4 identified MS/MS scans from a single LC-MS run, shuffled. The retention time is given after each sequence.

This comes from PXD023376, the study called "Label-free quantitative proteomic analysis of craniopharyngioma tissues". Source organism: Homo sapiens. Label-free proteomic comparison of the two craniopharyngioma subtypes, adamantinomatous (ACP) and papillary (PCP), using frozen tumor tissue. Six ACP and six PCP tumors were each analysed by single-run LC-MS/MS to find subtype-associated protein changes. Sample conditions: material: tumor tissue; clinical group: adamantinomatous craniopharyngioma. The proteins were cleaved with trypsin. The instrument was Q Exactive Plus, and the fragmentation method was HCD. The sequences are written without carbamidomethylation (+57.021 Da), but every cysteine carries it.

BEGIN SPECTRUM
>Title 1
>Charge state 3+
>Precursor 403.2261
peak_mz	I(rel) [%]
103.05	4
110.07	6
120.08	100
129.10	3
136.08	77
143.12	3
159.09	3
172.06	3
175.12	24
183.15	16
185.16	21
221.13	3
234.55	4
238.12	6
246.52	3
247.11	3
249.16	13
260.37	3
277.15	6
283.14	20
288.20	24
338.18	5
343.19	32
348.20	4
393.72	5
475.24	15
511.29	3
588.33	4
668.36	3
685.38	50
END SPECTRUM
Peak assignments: {"110.07": "Imm-H", "120.08": "Imm-F", "136.08": "Imm-Y", "175.12": "y1", "238.12": "y3++", "249.16": "internal YL-CO", "277.15": "internal YL", "283.14": "a2", "338.18": "y2", "343.19": "y5++", "475.24": "y3", "588.33": "y4", "668.36": "y5-NH3", "685.38": "y5"}
Best candidate: FYLVPLHYR
Estimated confidence: very high, 99%
Alternative assignments: nothing close
Retention time: 89.7 min

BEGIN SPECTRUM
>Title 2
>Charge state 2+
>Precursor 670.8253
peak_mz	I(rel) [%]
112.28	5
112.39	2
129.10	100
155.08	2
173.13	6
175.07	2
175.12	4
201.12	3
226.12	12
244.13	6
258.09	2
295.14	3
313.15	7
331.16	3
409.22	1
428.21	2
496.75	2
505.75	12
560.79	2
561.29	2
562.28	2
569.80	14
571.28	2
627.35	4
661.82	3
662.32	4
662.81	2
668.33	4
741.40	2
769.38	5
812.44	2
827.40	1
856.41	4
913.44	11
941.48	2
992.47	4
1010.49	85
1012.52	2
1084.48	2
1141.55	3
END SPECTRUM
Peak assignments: {"155.08": "internal PG", "175.07": "a2", "175.12": "y1", "244.13": "internal DK", "313.15": "b3-H2O", "331.16": "b3", "409.22": "y3", "428.21": "b4", "496.75": "y10-H2O++", "505.75": "y10++", "560.79": "y11-H2O++", "561.29": "y11-NH3++", "569.80": "y11++", "661.82": "precursor-H2O++", "662.32": "precursor-NH3++", "668.33": "y6", "769.38": "y7", "856.41": "y8", "913.44": "y9", "992.47": "y10-H2O", "1010.49": "y10"}
Best candidate: SDKPGSTSTASFR
Estimated confidence: very high, 99%
Alternative assignments: nothing close
Retention time: 20.7 min

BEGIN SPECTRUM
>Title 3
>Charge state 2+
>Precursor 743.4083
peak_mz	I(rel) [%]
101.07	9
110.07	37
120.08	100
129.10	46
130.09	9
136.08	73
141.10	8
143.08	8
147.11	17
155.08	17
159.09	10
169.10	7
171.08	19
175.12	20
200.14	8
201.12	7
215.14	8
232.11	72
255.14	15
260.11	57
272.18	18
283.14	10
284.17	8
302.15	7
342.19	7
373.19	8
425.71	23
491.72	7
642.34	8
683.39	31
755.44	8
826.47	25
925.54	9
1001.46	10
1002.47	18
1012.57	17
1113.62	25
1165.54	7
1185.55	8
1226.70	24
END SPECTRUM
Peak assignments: {"110.07": "Imm-H", "129.10": "y1-H2O", "130.09": "y1-NH3", "147.11": "y1", "232.11": "a2", "260.11": "b2", "284.17": "y2", "373.19": "b3", "755.44": "y7", "826.47": "y8", "925.54": "y9", "1012.57": "y10", "1113.62": "y11", "1226.70": "y12"}
Best candidate: CVLTSVAISSALHK
Estimated confidence: very high, 99%
Alternative assignments: nothing close
Retention time: 78.1 min

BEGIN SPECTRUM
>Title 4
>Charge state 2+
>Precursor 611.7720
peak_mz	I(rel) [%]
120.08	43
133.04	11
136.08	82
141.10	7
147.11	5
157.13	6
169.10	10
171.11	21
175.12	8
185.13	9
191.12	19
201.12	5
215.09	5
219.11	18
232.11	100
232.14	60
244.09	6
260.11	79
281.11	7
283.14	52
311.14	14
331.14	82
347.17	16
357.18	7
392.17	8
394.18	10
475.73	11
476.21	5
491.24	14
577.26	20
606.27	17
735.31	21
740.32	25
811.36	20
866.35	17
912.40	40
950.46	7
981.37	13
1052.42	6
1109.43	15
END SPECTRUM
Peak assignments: {"120.08": "Imm-F", "136.08": "Imm-Y", "175.12": "y1", "232.14": "y2", "283.14": "a2", "311.14": "b2", "347.17": "y3", "394.18": "b3-H2O", "476.21": "y4", "577.26": "y5", "740.32": "y6", "811.36": "y7", "912.40": "y8"}
Best candidate: YFTAYTEN(deam)GR
Estimated confidence: very high, 99%
Alternative assignments: nothing close
Retention time: 43.8 min